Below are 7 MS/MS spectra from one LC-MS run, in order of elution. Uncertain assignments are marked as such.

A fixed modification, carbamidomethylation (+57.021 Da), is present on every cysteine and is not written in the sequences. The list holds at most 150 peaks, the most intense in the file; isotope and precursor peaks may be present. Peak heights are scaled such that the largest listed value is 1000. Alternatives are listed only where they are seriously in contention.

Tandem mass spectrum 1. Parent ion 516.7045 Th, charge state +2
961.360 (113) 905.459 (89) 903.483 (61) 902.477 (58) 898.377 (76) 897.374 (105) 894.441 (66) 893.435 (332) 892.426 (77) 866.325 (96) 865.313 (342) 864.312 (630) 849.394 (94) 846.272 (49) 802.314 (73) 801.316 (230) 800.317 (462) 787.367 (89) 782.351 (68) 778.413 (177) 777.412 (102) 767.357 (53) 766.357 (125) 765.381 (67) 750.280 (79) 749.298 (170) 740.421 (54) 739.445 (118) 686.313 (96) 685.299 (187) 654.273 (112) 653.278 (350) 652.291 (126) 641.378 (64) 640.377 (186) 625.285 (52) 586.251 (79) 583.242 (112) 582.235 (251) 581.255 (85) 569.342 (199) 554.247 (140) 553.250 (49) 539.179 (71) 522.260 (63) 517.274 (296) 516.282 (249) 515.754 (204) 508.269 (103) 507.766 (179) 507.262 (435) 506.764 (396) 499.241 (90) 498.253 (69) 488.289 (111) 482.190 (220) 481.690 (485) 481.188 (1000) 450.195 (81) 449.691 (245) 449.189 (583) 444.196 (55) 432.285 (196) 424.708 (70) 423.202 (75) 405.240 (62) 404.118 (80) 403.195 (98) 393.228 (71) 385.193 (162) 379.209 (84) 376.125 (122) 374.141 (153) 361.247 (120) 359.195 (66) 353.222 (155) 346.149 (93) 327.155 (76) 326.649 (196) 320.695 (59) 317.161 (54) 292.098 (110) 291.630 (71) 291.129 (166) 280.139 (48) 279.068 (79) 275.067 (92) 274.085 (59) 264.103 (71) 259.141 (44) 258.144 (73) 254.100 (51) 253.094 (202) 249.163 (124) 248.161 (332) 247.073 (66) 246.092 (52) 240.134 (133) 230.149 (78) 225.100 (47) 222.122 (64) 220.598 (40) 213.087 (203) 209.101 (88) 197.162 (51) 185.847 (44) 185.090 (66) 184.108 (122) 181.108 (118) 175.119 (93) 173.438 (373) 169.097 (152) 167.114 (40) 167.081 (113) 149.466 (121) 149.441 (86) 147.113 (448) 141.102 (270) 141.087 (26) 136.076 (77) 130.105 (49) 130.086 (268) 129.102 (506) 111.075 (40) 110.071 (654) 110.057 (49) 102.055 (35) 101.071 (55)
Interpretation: APDM(diox)YM(ox)EK
How sure: high
PTMs: dioxidation on M4 and oxidation on M6; Matched intensity: 35%; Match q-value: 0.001; Protein's organism: Fusobacterium nucleatum
Marked peaks:
147.113 y1+ +K
586.251 y4+ +YM(ox)E
749.298 y5+ +M(diox)
864.312 y6+ +D
961.360 y7+ +P
481.188 y7++
169.097 b2+ +AP
129.102 y1-H2O+
130.086 y1-NH3+
258.144 y2-H2O+
359.195 y3-CH4SO+
800.317 y6-CH4SO+
449.189 y7-CH4SO++
141.102 a2+
539.179 int(PDM(diox)Y)
102.055 immonium E
136.076 immonium Y
130.105 y1-H2O+ isotope
449.691 y7-CH4SO++ isotope
450.195 y7-CH4SO++ 2nd isotope
481.690 y7++ isotope
482.190 y7++ 2nd isotope
801.316 y6-CH4SO+ isotope
802.314 y6-CH4SO+ 2nd isotope
865.313 y6+ isotope

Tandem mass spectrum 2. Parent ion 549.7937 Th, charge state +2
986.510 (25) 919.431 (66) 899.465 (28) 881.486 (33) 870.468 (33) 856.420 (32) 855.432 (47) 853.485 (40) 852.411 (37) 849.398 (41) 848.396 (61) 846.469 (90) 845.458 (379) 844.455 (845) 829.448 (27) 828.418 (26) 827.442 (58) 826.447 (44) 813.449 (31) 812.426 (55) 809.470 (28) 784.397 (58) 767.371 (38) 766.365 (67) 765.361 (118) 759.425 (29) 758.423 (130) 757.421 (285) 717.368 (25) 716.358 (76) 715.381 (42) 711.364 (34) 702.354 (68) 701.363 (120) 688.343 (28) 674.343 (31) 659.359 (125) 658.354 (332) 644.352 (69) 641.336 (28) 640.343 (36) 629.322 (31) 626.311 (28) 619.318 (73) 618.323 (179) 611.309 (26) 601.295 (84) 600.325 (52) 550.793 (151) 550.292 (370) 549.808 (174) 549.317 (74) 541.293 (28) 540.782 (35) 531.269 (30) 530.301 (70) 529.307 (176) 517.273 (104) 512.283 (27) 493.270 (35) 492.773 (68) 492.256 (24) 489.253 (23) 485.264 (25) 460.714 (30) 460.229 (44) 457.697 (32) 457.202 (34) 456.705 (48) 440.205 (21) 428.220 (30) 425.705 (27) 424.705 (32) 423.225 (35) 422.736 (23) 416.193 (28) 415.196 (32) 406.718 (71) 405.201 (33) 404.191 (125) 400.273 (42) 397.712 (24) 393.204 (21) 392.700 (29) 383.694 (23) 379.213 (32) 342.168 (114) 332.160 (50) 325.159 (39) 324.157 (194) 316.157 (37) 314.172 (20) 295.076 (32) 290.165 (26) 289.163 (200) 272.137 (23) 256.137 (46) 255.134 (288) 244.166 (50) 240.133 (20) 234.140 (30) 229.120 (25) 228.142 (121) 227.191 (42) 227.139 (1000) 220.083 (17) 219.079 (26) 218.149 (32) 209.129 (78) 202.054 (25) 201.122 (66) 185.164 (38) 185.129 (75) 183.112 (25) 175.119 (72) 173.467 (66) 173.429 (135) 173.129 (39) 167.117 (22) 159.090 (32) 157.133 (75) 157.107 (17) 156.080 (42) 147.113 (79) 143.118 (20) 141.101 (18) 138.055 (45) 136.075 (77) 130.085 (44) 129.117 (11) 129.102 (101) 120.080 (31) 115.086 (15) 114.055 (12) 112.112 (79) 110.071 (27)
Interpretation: (+26)-DLSVEERPK
How sure: moderate
Marked peaks:
147.113 y1+ +K
244.166 y2+ +P
400.273 y3+ +R
529.307 y4+ +E
658.354 y5+ +E
757.421 y6+ +V
379.213 y6++
844.455 y7+ +S
422.736 y7++
255.134 b2+ +(+26)-DL
342.168 b3+ +S
855.432 b7+
428.220 b7++
129.102 y1-H2O+
130.085 y1-NH3+
512.283 y4-NH3+
640.343 y5-H2O+
641.336 y5-NH3+
826.447 y7-H2O+
827.442 y7-NH3+
324.157 b3-H2O+
423.225 b4-H2O+
114.055 a1+
227.139 a2+
314.172 a3+
540.782 precursor-H2O++
173.129 int(LS-CO)
183.112 int(LS-H2O)
201.122 int(LS)
229.120 int(VE)
415.196 int(EER)
228.142 a2+ isotope
256.137 b2+ isotope
325.159 b3-H2O+ isotope
659.359 y5+ isotope
758.423 y6+ isotope
759.425 y6+ 2nd isotope
845.458 y7+ isotope
846.469 y7+ 2nd isotope

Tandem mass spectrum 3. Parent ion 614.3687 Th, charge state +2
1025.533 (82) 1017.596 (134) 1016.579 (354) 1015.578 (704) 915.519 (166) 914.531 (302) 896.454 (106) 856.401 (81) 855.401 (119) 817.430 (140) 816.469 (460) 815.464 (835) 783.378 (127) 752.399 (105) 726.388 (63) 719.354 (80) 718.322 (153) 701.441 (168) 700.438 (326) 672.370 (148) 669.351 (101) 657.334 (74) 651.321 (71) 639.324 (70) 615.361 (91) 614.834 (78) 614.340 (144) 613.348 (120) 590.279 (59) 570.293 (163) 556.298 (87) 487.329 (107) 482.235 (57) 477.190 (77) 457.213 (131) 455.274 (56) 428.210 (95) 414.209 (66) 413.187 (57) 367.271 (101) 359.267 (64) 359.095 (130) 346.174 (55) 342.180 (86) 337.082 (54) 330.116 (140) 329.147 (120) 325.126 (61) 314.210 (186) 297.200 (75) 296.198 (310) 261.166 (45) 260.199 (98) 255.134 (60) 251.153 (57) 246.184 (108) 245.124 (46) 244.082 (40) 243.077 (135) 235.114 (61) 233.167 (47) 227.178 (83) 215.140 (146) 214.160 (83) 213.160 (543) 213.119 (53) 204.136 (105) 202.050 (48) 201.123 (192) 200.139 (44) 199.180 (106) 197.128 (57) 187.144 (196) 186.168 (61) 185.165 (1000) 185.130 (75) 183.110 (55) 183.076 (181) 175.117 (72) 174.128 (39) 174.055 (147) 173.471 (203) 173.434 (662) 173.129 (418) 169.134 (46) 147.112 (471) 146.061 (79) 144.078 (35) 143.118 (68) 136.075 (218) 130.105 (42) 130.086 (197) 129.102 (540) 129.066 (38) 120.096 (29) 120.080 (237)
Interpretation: VLTVDGK(fo)QLVK
How sure: high
PTMs: formylation on K7; Matched intensity: 47%; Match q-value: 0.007; Protein's organism: Fusobacterium nucleatum
Marked peaks:
147.112 y1+ +K
246.184 y2+ +V
359.267 y3+ +L
487.329 y4+ +Q
700.438 y6+ +GK(fo)
815.464 y7+ +D
914.531 y8+ +V
1015.578 y9+ +T
213.160 b2+ +VL
314.210 b3+ +T
129.102 y1-H2O+
130.086 y1-NH3+
296.198 b3-H2O+
185.165 a2+
329.147 int(DGK(fo))
342.180 int(GK(fo)Q)
130.105 y1-H2O+ isotope
186.168 a2+ isotope
297.200 b3-H2O+ isotope
701.441 y6+ isotope
816.469 y7+ isotope
1016.579 y9+ isotope

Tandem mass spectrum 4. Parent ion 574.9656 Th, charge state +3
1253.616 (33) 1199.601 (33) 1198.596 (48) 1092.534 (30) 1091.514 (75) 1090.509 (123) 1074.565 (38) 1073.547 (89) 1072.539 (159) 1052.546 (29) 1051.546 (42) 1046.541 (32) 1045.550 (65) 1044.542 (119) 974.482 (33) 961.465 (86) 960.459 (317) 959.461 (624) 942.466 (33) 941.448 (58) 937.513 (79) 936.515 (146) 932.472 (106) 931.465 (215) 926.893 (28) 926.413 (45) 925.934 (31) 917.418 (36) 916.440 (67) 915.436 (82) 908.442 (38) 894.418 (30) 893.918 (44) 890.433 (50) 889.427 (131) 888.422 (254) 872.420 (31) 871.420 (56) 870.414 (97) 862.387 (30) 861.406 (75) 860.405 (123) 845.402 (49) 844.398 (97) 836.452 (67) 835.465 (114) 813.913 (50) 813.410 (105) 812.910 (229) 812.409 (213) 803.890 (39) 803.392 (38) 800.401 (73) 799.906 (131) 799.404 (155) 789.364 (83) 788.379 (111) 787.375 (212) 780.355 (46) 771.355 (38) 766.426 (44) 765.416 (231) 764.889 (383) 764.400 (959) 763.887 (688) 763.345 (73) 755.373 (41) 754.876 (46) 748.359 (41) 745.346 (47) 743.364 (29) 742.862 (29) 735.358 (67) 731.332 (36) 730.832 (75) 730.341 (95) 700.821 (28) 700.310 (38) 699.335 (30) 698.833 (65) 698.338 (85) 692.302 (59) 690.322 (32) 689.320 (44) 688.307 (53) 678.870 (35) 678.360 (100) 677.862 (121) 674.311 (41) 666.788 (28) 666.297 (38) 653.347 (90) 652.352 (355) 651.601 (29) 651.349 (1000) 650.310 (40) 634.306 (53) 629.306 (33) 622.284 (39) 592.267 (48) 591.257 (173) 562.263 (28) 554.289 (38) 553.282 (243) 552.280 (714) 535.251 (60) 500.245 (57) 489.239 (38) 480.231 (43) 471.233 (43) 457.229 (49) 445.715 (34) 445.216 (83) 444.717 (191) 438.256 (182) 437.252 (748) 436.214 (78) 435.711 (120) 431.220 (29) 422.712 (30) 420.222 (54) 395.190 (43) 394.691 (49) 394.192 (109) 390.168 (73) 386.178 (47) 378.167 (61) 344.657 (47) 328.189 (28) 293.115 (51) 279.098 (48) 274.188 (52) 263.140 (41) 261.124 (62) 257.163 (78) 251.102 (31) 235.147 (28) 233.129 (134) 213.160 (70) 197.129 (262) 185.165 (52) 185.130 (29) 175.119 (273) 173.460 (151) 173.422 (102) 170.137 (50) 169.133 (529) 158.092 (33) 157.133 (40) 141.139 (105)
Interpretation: (+26)-VAGDRFDTAIVDYVR
How sure: moderate
Marked peaks:
175.119 y1+ +R
274.188 y2+ +V
437.252 y3+ +Y
552.280 y4+ +D
651.349 y5+ +V
835.465 y7+ +AI
936.515 y8+ +T
1051.546 y9+ +D
677.862 y11++ +RF
763.887 y13++ +GD
799.404 y14++ +A
197.129 b2+ +(+26)-VA
263.140 b5++ +GDR
787.375 b7+ +FD
394.192 b7++
888.422 b8+ +T
444.717 b8++
959.461 b9+ +A
480.231 b9++
1072.539 b10+ +I
158.092 y1-NH3+
257.163 y2-NH3+
420.222 y3-NH3+
535.251 y4-NH3+
754.876 y13-H2O++
870.414 b8-H2O+
435.711 b8-H2O++
941.448 b9-H2O+
471.233 b9-H2O++
169.133 a2+
931.465 a9+
1044.542 a10+
157.133 int(AI-CO)
185.130 int(AI)
185.165 int(IV-CO)
213.160 int(IV)
251.102 int(DY-CO)
279.098 int(DY)
328.189 int(IVD)
378.167 int(VDY)
170.137 a2+ isotope
394.691 b7++ isotope
395.190 b7++ 2nd isotope
436.214 b8-H2O++ isotope
438.256 y3+ isotope
445.216 b8++ isotope
445.715 b8++ 2nd isotope
553.282 y4+ isotope
554.289 y4+ 2nd isotope
652.352 y5+ isotope
678.360 y11++ isotope
755.373 y13-H2O++ isotope
788.379 b7+ isotope
799.906 y14++ isotope
800.401 y14++ 2nd isotope
871.420 b8-H2O+ isotope
872.420 b8-H2O+ 2nd isotope
889.427 b8+ isotope
890.433 b8+ 2nd isotope
932.472 a9+ isotope
937.513 y8+ isotope
960.459 b9+ isotope
961.465 b9+ 2nd isotope
1045.550 a10+ isotope
1052.546 y9+ isotope
1073.547 b10+ isotope

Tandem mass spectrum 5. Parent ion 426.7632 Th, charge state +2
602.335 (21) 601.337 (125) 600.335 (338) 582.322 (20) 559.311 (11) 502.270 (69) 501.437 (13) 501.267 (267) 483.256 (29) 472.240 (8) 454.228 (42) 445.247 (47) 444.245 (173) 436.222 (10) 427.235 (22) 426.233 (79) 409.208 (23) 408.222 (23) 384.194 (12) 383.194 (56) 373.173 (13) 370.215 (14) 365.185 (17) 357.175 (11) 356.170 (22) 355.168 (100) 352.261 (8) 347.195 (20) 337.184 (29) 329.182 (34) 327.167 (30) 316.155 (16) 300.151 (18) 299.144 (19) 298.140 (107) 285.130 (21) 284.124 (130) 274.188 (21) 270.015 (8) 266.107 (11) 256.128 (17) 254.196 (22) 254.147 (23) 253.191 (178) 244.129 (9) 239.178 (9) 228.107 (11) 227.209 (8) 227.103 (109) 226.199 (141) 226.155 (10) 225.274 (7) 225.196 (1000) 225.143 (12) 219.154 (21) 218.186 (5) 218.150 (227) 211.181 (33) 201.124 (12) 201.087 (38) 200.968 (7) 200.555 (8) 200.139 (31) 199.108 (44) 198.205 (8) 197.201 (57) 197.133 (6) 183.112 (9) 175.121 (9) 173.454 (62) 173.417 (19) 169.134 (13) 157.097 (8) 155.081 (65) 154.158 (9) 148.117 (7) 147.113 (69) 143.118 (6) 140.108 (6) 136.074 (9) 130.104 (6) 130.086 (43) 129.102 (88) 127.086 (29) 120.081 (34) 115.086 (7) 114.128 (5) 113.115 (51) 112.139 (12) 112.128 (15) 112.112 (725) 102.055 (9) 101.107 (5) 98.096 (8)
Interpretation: (+26)-LIVGPEAK
How sure: high
PTMs: an acetaldehyde adduct on the N-terminus; Matched intensity: 84%; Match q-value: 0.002; Protein's organism: Fusobacterium nucleatum
Marked peaks:
147.113 y1+ +K
218.150 y2+ +A
347.195 y3+ +E
444.245 y4+ +P
501.267 y5+ +G
600.335 y6+ +V
140.108 b1+ +(+26)-L
253.191 b2+ +I
352.261 b3+ +V
129.102 y1-H2O+
130.086 y1-NH3+
200.139 y2-H2O+
201.124 y2-NH3+
329.182 y3-H2O+
426.233 y4-H2O+
483.256 y5-H2O+
582.322 y6-H2O+
112.112 a1+
225.196 a2+
127.086 int(GP-CO)
155.081 int(GP)
157.097 int(VG)
199.108 int(PE-CO)
201.087 int(EA)
227.103 int(PE)
284.124 int(GPE)
298.140 int(PEA)
383.194 int(VGPE)
101.107 immonium K
102.055 immonium E
113.115 a1+ isotope
130.104 y1-H2O+ isotope
148.117 y1+ isotope
219.154 y2+ isotope
226.199 a2+ isotope
228.107 int(PE) isotope
254.196 b2+ isotope
285.130 int(GPE) isotope
299.144 int(PEA) isotope
384.194 int(VGPE) isotope
427.235 y4-H2O+ isotope
445.247 y4+ isotope
502.270 y5+ isotope
601.337 y6+ isotope
602.335 y6+ 2nd isotope

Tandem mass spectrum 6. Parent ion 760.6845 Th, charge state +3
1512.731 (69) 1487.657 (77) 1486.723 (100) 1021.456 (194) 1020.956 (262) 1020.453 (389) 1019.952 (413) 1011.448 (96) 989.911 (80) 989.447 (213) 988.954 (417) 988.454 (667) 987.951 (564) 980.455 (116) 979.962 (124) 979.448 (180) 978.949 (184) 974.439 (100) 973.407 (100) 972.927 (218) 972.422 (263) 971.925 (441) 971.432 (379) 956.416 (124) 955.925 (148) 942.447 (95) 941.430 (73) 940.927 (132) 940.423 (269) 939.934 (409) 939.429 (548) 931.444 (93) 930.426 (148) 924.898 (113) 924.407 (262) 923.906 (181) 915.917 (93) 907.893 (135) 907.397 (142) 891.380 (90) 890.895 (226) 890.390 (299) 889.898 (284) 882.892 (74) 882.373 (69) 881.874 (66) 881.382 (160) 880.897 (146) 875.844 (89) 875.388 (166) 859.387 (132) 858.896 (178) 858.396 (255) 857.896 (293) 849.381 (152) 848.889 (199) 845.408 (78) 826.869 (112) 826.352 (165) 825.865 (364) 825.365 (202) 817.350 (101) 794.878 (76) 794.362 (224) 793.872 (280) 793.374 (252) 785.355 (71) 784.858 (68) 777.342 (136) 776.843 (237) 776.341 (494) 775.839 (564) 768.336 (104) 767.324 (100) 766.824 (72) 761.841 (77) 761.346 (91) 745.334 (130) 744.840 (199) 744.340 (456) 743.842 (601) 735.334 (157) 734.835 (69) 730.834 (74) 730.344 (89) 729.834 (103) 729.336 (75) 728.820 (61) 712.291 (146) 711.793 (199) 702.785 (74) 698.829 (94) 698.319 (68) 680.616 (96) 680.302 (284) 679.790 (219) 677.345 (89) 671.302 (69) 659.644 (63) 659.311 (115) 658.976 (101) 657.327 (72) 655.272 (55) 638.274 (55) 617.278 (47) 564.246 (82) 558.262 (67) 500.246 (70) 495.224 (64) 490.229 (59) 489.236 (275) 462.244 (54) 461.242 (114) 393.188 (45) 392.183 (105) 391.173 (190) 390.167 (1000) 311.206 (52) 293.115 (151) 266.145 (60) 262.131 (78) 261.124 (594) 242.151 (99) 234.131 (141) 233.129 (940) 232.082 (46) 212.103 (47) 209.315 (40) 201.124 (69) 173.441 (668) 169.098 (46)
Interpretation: unassigned

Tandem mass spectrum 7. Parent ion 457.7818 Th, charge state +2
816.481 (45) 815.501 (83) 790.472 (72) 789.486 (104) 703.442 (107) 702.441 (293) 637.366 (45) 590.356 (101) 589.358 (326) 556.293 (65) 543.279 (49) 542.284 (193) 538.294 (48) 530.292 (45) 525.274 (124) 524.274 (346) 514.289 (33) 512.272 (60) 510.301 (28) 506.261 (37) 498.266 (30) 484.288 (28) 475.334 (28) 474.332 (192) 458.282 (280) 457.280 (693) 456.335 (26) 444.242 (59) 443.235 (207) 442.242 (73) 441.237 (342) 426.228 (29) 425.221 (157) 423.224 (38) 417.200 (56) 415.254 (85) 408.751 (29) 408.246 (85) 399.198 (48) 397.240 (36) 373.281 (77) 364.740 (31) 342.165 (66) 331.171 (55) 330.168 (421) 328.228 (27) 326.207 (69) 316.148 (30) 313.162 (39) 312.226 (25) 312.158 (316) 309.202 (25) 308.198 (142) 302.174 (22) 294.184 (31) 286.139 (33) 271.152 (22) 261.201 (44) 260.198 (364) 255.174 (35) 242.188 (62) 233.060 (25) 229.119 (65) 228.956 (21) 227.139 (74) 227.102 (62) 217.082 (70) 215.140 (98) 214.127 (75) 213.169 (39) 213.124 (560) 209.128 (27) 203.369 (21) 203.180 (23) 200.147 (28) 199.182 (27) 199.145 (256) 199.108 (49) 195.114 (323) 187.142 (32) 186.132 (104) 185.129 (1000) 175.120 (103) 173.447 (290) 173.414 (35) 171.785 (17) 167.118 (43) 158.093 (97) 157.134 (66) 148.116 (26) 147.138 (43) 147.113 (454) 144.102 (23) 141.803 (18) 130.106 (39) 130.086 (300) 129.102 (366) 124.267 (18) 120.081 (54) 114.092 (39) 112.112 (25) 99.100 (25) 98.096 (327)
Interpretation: (+26)-VSLDTLLK
How sure: high
PTMs: an acetaldehyde adduct on the N-terminus; Matched intensity: 65%; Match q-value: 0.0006; Protein's organism: Fusobacterium nucleatum
Marked peaks:
147.113 y1+ +K
260.198 y2+ +L
373.281 y3+ +L
474.332 y4+ +T
589.358 y5+ +D
702.441 y6+ +L
789.486 y7+ +S
213.124 b2+ +(+26)-VS
326.207 b3+ +L
441.237 b4+ +D
542.284 b5+ +T
129.102 y1-H2O+
130.086 y1-NH3+
242.188 y2-H2O+
195.114 b2-H2O+
308.198 b3-H2O+
423.224 b4-H2O+
524.274 b5-H2O+
637.366 b6-H2O+
98.096 a1+
185.129 a2+
514.289 a5+
215.140 int(TL)
217.082 int(DT)
229.119 int(LD)
312.158 int(LDT-H2O)
330.168 int(LDT)
417.200 int(SLDT)
99.100 a1+ isotope
130.106 y1-H2O+ isotope
148.116 y1+ isotope
186.132 a2+ isotope
214.127 b2+ isotope
261.201 y2+ isotope
309.202 b3-H2O+ isotope
313.162 int(LDT-H2O) isotope
331.171 int(LDT) isotope
442.242 b4+ isotope
475.334 y4+ isotope
525.274 b5-H2O+ isotope
590.356 y5+ isotope
703.442 y6+ isotope

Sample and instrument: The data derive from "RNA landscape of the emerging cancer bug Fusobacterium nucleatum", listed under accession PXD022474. Sample source (organism): Fusobacterium nucleatum subsp. nucleatum ATCC 23726. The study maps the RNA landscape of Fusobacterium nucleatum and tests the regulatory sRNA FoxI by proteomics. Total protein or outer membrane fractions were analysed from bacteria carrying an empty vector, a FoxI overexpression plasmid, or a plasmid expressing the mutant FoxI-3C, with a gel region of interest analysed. Proteins alkylated, acetone precipitated and trypsin digested; peptides desalted and analysed by nano LC-MS/MS on an Orbitrap Fusion with PicoView ion source. Sample conditions: strain: ATCC 23726. Protease: trypsin. Precursors were fragmented using HCD; instrument: Orbitrap Fusion.